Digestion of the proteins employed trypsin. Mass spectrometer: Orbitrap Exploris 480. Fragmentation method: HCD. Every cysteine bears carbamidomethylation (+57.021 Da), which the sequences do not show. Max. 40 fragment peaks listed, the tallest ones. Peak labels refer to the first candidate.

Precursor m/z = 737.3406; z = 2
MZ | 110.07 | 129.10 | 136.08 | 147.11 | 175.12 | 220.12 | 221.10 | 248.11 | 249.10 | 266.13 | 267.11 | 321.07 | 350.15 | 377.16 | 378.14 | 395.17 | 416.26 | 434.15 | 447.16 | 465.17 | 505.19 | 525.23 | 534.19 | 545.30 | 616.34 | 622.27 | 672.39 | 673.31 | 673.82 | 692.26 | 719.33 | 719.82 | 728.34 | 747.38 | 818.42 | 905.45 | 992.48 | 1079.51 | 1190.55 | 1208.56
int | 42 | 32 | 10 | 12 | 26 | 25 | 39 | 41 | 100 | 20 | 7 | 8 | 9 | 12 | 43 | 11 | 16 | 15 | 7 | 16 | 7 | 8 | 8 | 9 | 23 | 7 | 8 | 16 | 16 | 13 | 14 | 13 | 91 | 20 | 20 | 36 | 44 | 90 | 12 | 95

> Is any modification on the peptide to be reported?
No modifications to list.

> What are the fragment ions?
b2-NH3 249.10, y11 1208.56, precursor-H2O^2 728.34, y10 1079.51, y9 992.48, b3-NH3 378.14, immonium H 110.07, b2-H2O 248.11, y8 905.45, y1 175.12, y5 616.34, b2 266.13, y7 818.42, y6 747.38, b4-NH3 465.17, y3 416.26, y12^2 673.31, b3-H2O 377.16, y11-H2O 1190.55, b3 395.17, y4 545.30, internal HE 267.11

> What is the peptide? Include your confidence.
QHESSSAMAEQLR (99%)

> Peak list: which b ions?
b2 and b3.

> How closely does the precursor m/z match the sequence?
With a calculated m/z of 737.3412, the error comes to -0.8 ppm.